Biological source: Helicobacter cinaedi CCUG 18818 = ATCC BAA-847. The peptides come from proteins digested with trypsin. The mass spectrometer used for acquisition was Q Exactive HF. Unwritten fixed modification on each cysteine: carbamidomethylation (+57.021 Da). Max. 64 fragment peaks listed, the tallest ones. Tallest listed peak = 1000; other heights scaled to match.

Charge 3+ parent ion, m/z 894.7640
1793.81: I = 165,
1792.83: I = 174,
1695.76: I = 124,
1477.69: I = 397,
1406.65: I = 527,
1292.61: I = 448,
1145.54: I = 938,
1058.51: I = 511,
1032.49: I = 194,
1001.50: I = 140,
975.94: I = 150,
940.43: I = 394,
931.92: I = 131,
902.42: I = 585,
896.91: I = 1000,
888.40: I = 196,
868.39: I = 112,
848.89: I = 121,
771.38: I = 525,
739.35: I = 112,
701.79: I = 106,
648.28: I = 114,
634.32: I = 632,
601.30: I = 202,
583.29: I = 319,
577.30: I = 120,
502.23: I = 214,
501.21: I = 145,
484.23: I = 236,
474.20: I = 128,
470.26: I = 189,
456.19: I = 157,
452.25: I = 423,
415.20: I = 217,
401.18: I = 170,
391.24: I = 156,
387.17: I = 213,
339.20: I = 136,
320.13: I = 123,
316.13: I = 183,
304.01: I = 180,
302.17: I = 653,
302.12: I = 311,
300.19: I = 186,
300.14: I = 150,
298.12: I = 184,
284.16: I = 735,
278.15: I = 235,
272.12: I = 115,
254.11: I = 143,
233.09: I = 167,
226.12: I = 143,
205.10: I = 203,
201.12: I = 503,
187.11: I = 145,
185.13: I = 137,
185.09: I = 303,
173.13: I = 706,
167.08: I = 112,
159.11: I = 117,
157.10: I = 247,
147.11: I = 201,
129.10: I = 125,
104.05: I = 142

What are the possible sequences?
SLTMSVLASPSMANFSGVMHGGELMK, high

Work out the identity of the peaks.
ion	m/z
Imm-M	104.05
y1-H2O	129.10
y1	147.11
int GV	157.10
int SV-CO	159.11
int SP-H2O	167.08
a2	173.13
int SP	185.09
int LA	185.13
int SV	187.11
b2	201.12
int TM-CO	205.10
int TM	233.09
int SPS-H2O	254.11
int SPS	272.12
y2	278.15
b3-H2O	284.16
int PSM-H2O	298.12
int SVL	300.19
int TMS-H2O	302.12
b3	302.17
int PSM	316.13
int TMS	320.13
int PSMA	387.17
y3	391.24
b4-H2O	415.20
int PSMAN	501.21
b5-H2O	502.23
y5	577.30
b6-H2O	601.30
y6	634.32
int PSMANF	648.28
y14++	739.35
y7	771.38
y17-NH3++	888.40
y17++	896.91
y8	902.42
y18-NH3++	931.92
y18++	940.43
y19++	975.94
y9	1001.50
y20++	1032.49
y10	1058.51
y11	1145.54
y12	1292.61
y13	1406.65
y14	1477.69
y16	1695.76
y17	1792.83

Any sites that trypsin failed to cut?
It has none.

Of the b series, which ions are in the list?
b2 and b3.

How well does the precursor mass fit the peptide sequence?
We calculate m/z 894.7635, so the error is +0.6 ppm.

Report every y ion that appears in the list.
y1, y2, y3, y5, y6, y7, y8, y9, y10, y11, y12, y13, y14, y16, y17, y18, y19 and y20.